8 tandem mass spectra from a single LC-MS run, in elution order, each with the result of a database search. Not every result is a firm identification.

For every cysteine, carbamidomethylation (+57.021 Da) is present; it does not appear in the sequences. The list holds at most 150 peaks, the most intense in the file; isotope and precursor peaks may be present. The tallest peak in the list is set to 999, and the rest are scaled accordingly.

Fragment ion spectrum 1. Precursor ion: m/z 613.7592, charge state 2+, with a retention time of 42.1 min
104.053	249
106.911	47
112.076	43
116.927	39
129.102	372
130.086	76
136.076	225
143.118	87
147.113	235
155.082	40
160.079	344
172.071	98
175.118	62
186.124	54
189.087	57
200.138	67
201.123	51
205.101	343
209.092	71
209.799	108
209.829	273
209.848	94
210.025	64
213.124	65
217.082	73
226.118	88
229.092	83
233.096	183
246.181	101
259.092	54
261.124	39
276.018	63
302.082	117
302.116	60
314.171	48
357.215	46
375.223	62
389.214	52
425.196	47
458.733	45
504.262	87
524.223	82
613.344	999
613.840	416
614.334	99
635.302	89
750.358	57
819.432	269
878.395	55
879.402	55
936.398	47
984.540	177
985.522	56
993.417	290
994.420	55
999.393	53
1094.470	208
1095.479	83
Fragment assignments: 147.113 y1, 246.181 y2, 375.223 y3, 504.262 y4, 635.302 y5, 878.395 y7, 993.417 y8, 1094.470 y9, 233.096 b2, 129.102 y1-H2O, 130.086 y1-NH3, 357.215 y3-H2O, 205.101 a2, 104.053 imm. M, 879.402 y7 iso1, 994.420 y8 iso1, 1095.479 y9 iso1
ID: MTDNEMEEVK as its M+1 isotope
Match probability: 99%
Modified residues: none
Backbone bonds with an ion: 8 of 9

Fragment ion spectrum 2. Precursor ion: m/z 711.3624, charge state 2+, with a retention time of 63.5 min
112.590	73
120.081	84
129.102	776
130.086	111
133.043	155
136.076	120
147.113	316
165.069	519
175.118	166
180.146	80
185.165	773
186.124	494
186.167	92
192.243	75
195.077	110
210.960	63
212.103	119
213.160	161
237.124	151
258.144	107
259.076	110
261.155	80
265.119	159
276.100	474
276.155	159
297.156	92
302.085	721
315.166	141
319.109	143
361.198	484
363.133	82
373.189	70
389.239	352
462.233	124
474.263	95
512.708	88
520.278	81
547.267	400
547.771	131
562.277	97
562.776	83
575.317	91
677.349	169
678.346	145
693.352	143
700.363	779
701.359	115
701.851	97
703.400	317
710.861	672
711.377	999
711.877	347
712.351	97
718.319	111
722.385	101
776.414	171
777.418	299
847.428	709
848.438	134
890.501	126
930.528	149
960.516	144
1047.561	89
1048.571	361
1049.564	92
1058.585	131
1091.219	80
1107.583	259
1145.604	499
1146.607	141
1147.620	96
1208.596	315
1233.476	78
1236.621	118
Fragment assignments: 147.113 y1, 276.155 y2, 389.239 y3, 703.400 y6, 930.528 y8, 1058.585 y9, 276.100 b2, 363.133 b3, 718.319 b6, 129.102 y1-H2O, 130.086 y1-NH3, 258.144 y2-H2O, 212.103 b2-CH4SO, 259.076 b2-NH3, 701.851 precursor-H2O²⁺, 710.861 precursor²⁺, 297.156 internal NIS-H2O, 315.166 internal NIS
ID: M[Oxidation]QSQNISNIIEK as its M+1 isotope
Match probability: 99%
Modified residues: oxidation on M1
Backbone bonds with an ion: 7 of 11

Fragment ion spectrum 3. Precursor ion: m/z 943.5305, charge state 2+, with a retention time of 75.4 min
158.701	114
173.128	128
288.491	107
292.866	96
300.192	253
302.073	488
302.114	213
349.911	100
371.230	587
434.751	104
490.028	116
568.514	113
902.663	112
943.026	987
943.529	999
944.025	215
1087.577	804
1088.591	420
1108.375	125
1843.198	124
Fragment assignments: 1087.577 y9, 300.192 b3, 371.230 b4, 173.128 a2, 943.026 precursor²⁺, 943.529 precursor²⁺ iso1, 944.025 precursor²⁺ iso2
ID: SIVALADKPTIIYNNPR as its M+1 isotope
Match probability: 60%
Alternatives: something unlisted [40%]

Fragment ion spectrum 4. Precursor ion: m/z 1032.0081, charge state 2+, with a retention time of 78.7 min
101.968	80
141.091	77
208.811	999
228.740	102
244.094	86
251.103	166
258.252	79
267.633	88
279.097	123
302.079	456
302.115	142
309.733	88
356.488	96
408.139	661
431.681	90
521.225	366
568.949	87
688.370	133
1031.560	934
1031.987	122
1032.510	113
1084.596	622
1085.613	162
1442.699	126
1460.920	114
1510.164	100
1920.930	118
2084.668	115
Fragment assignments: 688.370 y5, 1084.596 y9, 1442.699 y12, 279.097 b2, 408.139 b3, 521.225 b4, 251.103 a2, 244.094 internal EN
ID: DYELVENDPSLVSYYKK as its M+1 isotope
Match probability: 90%
Modified residues: none
Backbone bonds with an ion: 6 of 16

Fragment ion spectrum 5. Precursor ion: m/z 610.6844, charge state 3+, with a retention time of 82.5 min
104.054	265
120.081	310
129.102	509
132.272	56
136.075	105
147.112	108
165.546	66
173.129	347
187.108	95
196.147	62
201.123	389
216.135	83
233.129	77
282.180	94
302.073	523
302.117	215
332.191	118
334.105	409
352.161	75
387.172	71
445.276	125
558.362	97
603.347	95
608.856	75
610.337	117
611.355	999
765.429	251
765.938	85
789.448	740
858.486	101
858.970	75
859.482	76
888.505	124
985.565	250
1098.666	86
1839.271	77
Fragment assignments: 147.112 y1, 332.191 y3, 445.276 y4, 558.362 y5, 985.565 y9, 1098.666 y10, 765.429 y14²⁺, 858.486 y16²⁺, 201.123 b2, 129.102 y1-H2O, 282.180 b3-H2O, 173.129 a2
ID: LSVTDSKIEGLQIINAK as its M+1 isotope
Match probability: 99%
Modified residues: none
Backbone bonds with an ion: 9 of 16

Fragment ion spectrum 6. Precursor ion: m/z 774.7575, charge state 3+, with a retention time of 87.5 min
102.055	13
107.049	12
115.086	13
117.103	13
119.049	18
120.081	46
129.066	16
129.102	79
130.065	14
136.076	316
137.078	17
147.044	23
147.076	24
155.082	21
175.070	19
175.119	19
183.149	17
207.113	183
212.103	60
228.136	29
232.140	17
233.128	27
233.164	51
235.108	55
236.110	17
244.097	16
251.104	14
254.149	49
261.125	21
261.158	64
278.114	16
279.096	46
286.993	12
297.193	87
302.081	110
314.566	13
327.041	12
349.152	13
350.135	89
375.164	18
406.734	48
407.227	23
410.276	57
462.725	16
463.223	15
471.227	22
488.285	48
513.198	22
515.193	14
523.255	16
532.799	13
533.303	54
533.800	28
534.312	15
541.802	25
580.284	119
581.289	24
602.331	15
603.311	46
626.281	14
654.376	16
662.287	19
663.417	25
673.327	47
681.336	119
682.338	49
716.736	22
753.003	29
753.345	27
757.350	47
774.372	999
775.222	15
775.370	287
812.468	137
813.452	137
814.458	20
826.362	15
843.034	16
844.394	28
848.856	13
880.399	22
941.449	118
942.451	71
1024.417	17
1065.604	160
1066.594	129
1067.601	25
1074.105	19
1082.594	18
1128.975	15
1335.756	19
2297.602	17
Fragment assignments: 488.285 y5, 602.331 y6, 812.468 y8, 406.734 y8²⁺, 1065.604 y11, 533.303 y11²⁺, 1074.105 y21²⁺, 175.070 b2, 129.102 y1-H2O, 147.076 a2, 254.149 internal PGV, 297.193 internal PAK, 349.152 internal NYA, 375.164 internal PNY, 410.276 internal LPAK, 673.327 internal PNYANL, 136.076 imm. Y, 137.078 imm. Y iso1, 533.800 y11²⁺ iso1
ID: SSPNYANLPAKIPGVPINGLNGK as its M+1 isotope
Match probability: 55%
Alternatives: something unlisted [45%]

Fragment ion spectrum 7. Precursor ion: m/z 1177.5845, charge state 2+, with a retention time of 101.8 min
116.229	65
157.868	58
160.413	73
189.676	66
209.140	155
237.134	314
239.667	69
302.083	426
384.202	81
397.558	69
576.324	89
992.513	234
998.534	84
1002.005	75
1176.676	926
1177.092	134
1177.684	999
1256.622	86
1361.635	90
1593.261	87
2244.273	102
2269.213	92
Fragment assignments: 992.513 y8, 1256.622 y10, 237.134 b2, 384.202 b3, 1361.635 b11, 209.140 a2
ID: HVFIDEIQDYTPYQLACLK as its M+1 isotope
Match probability: 60%
Alternatives: something unlisted [40%]

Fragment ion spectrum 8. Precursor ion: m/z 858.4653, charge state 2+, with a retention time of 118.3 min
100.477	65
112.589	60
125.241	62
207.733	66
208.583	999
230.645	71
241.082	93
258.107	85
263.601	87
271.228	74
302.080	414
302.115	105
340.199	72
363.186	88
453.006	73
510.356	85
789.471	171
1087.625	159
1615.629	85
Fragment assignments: 363.186 y3, 789.471 y7, 1087.625 y10, 258.107 b2, 241.082 b2-NH3
ID: QEELQNAISILLSEK as its M+1 isotope
Match probability: 90%
Modified residues: none
Backbone bonds with an ion: 4 of 14

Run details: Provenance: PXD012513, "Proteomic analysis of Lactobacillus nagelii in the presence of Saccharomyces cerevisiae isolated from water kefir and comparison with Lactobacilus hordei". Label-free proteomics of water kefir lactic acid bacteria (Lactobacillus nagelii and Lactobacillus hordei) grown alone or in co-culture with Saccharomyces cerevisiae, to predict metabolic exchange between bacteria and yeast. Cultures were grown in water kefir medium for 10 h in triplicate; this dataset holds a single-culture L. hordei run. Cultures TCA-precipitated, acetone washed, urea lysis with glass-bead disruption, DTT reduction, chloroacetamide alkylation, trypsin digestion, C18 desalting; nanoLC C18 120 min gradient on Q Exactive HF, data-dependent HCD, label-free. Experimental condition: organism: Liquorilactobacillus hordei; strain: TMW 1.1822; material: whole culture cells; treatment: none (single culture); time: 10 hour; medium: water kefir medium. The proteins underwent trypsin digestion. Peptides were fragmented with HCD and the spectra were recorded on Q Exactive HF.